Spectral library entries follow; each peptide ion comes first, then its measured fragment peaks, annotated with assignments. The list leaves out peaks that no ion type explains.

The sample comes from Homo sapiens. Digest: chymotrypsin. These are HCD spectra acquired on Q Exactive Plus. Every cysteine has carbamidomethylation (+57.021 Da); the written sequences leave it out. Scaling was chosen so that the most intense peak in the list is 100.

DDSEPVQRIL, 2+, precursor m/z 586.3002
725.466 = 100 <y6+>
231.061 = 25 <b2+>
300.082 = 24 <b3-H2O+>
363.237 = 23 <y6++>
318.093 = 14 <b3+>
529.347 = 13 <y4+>
199.071 = 13 <internal-SE-H2O>
217.081 = 10 <internal-SE>
203.066 = 9 <a2+>
429.123 = 9 <b4-H2O+>
401.284 = 8 <y3+>
102.055 = 7 <Imm-E>
169.133 = 6 <internal-PV-CO>
132.102 = 6 <y1+>
628.417 = 6 <y5+>
941.539 = 6 <y8+>
481.285 = 5 <internal-PVQR>
197.128 = 5 <internal-PV>
854.515 = 5 <y7+>
189.087 = 4 <internal-SE-CO>
290.098 = 4 <a3+>
101.071 = 4 <Imm-Q>
927.410 = 3 <b8+>
325.187 = 3 <internal-PVQ>
447.134 = 3 <b4+>
594.374 = 2 <internal-PVQRI>
Match confidence: near certain, 99%

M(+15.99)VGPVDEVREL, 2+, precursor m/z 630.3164
219.116 = 100 <a2+>
1013.523 = 97 <y9+>
956.502 = 47 <y8+>
247.110 = 43 <b2+>
760.381 = 33 <y6+>
304.131 = 19 <b3+>
645.356 = 17 <y5+>
240.134 = 13 <b3-CH4SO+>
516.314 = 12 <y4+>
417.245 = 10 <y3+>
859.450 = 9 <y7+>
499.286 = 9 <y4-NH3+>
478.751 = 7 <y8++>
183.112 = 7 <b2-CH4SO+>
102.055 = 7 <Imm-E>
1112.585 = 6 <y10+>
104.053 = 6 <Imm-M>
598.317 = 6 <prec-CH4SO++>
132.102 = 5 <y1+>
507.267 = 5 <y9++>
Match confidence: near certain, 99%

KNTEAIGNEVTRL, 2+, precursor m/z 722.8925
788.426 = 100 <y7+>
714.383 = 68 <b7+>
1316.684 = 62 <y12+>
1202.641 = 58 <y11+>
972.548 = 53 <y9+>
901.510 = 48 <y8+>
201.123 = 46 <internal-VT>
657.352 = 36 <b6+>
226.119 = 31 <b2-NH3+>
1101.592 = 28 <y10+>
713.889 = 27 <prec-H2O++>
243.146 = 22 <b2+>
185.129 = 22 <internal-AI>
216.098 = 17 <internal-NT>
229.119 = 14 <internal-EV>
731.405 = 11 <y6+>
488.326 = 10 <y4+>
544.272 = 10 <b5+>
526.264 = 10 <b5-H2O+>
527.247 = 10 <b5-NH3+>
157.134 = 9 <internal-AI-CO>
102.056 = 9 <Imm-E>
101.108 = 9 <a1+>
344.195 = 8 <b3+>
473.237 = 8 <b4+>
389.251 = 8 <y3+>
455.227 = 8 <b4-H2O+>
629.361 = 8 <a6+>
Match confidence: near certain, 99%

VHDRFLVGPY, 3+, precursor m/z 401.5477
462.755 = 100 <b8++>
384.711 = 81 <b6++>
136.075 = 64 <Imm-Y>
768.413 = 37 <b6+>
328.168 = 36 <b5++>
120.081 = 35 <Imm-F>
182.081 = 30 <y1+>
434.244 = 28 <b7++>
655.330 = 21 <b5+>
110.071 = 19 <Imm-H>
279.133 = 18 <y2+>
924.503 = 16 <b8+>
237.134 = 16 <b2+>
155.081 = 7 <internal-GP>
740.413 = 6 <a6+>
453.750 = 6 <b8-H2O++>
127.086 = 5 <internal-GP-CO>
209.139 = 5 <a2+>
508.263 = 5 <b4+>
254.635 = 4 <b4++>
Match confidence: near certain, 99%

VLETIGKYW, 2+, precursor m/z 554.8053
185.165 = 100 <a2+>
136.076 = 46 <Imm-Y>
213.160 = 43 <b2+>
102.055 = 19 <Imm-E>
368.161 = 15 <y2+>
896.452 = 14 <y7+>
205.097 = 13 <y1+>
767.405 = 12 <y6+>
666.355 = 10 <y5+>
299.207 = 9 <internal-IGK>
159.091 = 9 <Imm-W>
496.257 = 8 <y3+>
344.180 = 8 <internal-LET>
349.187 = 6 <internal-GKY>
904.521 = 6 <b8+>
326.170 = 6 <internal-LET-H2O>
342.202 = 6 <b3+>
443.249 = 5 <b4+>
Match confidence: near certain, 99%

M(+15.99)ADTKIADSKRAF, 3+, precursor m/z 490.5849
469.251 = 100 <prec-CH4SO+++>
304.679 = 96 <y5++>
794.414 = 47 <y7+>
120.081 = 46 <Imm-F>
723.377 = 33 <y6+>
608.352 = 31 <y5+>
626.338 = 31 <y11++>
568.823 = 27 <y10++>
907.496 = 26 <y8+>
191.084 = 26 <a2+>
661.856 = 26 <y12++>
454.251 = 19 <y8++>
397.711 = 17 <y7++>
219.080 = 10 <b2+>
518.302 = 10 <y9++>
393.224 = 10 <y3+>
362.193 = 8 <y6++>
166.085 = 7 <y1+>
521.325 = 7 <y4+>
155.081 = 7 <b2-CH4SO+>
612.335 = 6 <b6-CH4SO+>
Match confidence: near certain, 99%